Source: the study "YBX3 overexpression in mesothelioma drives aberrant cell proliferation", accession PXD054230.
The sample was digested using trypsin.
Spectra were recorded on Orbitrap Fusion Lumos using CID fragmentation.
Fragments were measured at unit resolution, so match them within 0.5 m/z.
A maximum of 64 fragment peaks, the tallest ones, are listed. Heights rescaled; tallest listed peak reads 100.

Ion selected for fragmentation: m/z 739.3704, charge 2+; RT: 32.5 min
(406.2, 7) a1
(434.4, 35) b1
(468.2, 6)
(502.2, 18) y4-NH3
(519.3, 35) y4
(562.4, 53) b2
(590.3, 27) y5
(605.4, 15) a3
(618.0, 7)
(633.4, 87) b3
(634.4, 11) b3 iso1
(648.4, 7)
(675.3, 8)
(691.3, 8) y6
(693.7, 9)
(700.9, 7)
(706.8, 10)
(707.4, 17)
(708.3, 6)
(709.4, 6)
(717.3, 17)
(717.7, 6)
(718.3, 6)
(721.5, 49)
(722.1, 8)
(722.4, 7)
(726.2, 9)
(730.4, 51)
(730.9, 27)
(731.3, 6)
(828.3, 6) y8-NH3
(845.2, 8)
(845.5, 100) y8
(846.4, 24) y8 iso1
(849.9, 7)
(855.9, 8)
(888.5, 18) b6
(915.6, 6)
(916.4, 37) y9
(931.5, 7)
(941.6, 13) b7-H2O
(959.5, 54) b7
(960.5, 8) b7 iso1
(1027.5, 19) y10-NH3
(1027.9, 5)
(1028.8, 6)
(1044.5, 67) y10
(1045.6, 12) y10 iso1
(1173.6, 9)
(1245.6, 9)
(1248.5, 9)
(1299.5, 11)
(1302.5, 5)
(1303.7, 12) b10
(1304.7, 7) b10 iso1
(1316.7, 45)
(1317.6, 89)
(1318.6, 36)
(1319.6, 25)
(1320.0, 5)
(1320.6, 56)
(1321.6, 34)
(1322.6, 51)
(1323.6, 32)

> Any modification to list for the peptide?
Yes, a TMTpro tag on the N-terminus and carbamidomethylation on C9.

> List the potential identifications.
(tmtpro)-EQAPGTAPC(cam)SR
Conf.: confident, 99%
Other candidates: n/a

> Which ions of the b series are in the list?
b1, b2, b3, b6, b7 and b10.

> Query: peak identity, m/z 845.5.
m/z 845.5 is assigned as y8, that is, the last 8 residues (PGTAPCSR), charge 1+.

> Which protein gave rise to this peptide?
Tumor necrosis factor receptor superfamily member 12A (TNFRSF12A, Q9NP84), residues 28 to 38.

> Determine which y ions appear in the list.
y4, y5, y6, y8, y9 and y10.